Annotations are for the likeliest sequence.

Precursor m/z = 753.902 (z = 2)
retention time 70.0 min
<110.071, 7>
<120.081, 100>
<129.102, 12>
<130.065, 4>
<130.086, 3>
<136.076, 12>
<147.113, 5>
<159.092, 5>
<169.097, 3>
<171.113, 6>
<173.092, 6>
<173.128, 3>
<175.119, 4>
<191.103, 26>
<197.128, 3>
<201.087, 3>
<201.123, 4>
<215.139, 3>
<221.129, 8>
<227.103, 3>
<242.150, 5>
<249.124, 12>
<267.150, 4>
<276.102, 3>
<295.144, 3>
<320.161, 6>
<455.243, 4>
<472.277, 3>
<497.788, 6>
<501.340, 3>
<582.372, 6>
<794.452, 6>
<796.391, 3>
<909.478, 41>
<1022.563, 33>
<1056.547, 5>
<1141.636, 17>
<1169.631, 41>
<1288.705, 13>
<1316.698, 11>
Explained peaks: y2 +TA at 191.10, b2 +IG at 171.11, b3 +A at 242.15, b6 +LAR at 582.37, b8 +PD at 794.45, b9 +D at 909.48, b9^2 at 455.24, b10 +I at 1022.56, b11 +F at 1169.63, b12 +F at 1316.70, y2-H2O at 173.09, y3-H2O at 320.16, a11 at 1141.64, a12 at 1288.71, internal FT-CO at 221.13, internal FT at 249.12, internal FF-CO at 267.15, internal FF at 295.14, imm. F at 120.08
Ranking:
* IGALARPDDIFFTA, 99%
Calculated monoisotopic mass: 1505.7878 Da
Intensity explained: 79%
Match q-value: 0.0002
Precursor neutral mass: 1505.789 Da
Residues whose order the peaks leave open: I1-G2, L4-R6, P7-D8, T13-A14

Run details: Protease for the digest: trypsin. The instrument in this experiment was Orbitrap Exploris 480; ions were fragmented by HCD.